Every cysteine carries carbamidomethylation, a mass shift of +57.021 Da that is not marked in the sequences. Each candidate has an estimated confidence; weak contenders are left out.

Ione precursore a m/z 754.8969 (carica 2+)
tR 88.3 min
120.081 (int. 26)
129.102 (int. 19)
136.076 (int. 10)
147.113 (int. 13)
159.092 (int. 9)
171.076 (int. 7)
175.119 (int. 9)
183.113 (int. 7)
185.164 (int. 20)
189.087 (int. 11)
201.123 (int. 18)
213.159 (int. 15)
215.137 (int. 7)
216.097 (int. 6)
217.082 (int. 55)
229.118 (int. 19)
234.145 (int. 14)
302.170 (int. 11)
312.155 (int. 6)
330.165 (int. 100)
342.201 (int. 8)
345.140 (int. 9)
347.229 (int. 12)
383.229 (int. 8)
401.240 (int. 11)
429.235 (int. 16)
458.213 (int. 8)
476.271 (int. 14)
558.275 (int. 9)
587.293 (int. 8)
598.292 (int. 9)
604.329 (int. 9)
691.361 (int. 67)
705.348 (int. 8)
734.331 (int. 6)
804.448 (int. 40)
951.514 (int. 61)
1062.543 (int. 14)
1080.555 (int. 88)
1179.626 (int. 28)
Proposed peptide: TDLVEFISQELSK, probability 0.99
Modifications: none | Formula: C67H109N15O24 | Mass error: +1.5 ppm | Intensity explained: 90% | Source protein: Electron transfer flavoprotein subunit alpha (A0A7M7ISG8) | Protein positions: 198-210 | Protein's organism: Nasonia vitripennis | Neutral mass: 1507.779 Da
Labelled peaks: b3 at 330.17 | y9 at 1080.56 | y6 at 691.36 | y8 at 951.51 | b2 at 217.08 | y7 at 804.45 | y10 at 1179.63 | imm(F) at 120.08 | internal LV-CO at 185.16 | internal DL at 229.12 | y1-H2O at 129.10 | internal IS at 201.12 | b4 at 429.24 | internal LV at 213.16 | y4 at 476.27 | y9-H2O at 1062.54 | y2 at 234.15 | y1 at 147.11 | y3 at 347.23 | a4 at 401.24 | a3 at 302.17 | a2 at 189.09 | y5 at 604.33 | b5 at 558.28 | internal SQE at 345.14 | internal LVE at 342.20 | b6 at 705.35 | internal IS-H2O at 183.11 | b3-H2O at 312.16 | internal SQ at 216.10

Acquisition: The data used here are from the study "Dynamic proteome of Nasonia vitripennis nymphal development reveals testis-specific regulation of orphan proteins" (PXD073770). The sample originates from Nasonia vitripennis. The peptides result from digestion with trypsin. The experiment used Q Exactive HF as its mass spectrometer.